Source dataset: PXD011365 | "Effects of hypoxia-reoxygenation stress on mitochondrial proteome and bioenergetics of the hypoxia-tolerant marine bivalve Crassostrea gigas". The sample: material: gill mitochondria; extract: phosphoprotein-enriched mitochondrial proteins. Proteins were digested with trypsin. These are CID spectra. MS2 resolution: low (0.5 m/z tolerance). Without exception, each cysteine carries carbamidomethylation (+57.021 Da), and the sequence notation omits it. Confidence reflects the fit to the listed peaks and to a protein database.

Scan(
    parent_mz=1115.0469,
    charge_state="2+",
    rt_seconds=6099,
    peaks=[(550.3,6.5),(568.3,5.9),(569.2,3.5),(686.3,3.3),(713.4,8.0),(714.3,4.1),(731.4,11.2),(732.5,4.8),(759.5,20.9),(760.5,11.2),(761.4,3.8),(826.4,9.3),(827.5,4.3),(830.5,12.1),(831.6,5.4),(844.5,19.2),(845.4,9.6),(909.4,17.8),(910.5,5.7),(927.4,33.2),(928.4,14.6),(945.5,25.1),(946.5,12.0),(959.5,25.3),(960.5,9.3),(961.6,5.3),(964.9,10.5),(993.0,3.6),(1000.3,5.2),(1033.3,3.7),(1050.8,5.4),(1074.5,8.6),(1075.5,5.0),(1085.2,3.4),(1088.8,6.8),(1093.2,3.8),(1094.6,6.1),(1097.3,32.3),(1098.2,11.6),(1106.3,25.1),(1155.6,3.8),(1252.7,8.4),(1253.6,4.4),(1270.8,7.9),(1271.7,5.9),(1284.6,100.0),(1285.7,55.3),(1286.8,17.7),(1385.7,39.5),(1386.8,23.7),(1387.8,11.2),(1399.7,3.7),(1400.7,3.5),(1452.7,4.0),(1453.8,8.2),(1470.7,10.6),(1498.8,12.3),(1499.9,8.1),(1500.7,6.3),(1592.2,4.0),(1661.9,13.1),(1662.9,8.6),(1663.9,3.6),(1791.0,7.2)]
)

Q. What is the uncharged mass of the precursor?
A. Using (m/z − 1.00728) × 2, the mass is 2228.079 Da.

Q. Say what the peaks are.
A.
759.5: y7
830.5: y8
959.5: y9
1074.5: y10
1284.6: y12
1385.7: y13
1498.8: y14
1661.9: y15
1791.0: y16
964.9: y17^2
568.3: b5
731.4: b6
844.5: b7
945.5: b8
1155.6: b10
1270.8: b11
1399.7: b12
1470.7: b13
550.3: b5-H2O
713.4: b6-H2O
826.4: b7-H2O
927.4: b8-H2O
1252.7: b11-H2O
1452.7: b13-H2O
1106.3: prec-H2O^2
732.5: b6+i
760.5: y7+i
827.5: b7-H2O+i
845.4: b7+i
928.4: b8-H2O+i
946.5: b8+i
960.5: y9+i
1075.5: y10+i
1253.6: b11-H2O+i
1271.7: b11+i
1285.7: y12+i
1386.8: y13+i
1400.7: b12+i
1499.9: y14+i
1662.9: y15+i

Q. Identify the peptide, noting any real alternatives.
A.
* ETAHEYLTPIDEAPSGMLVR - near certain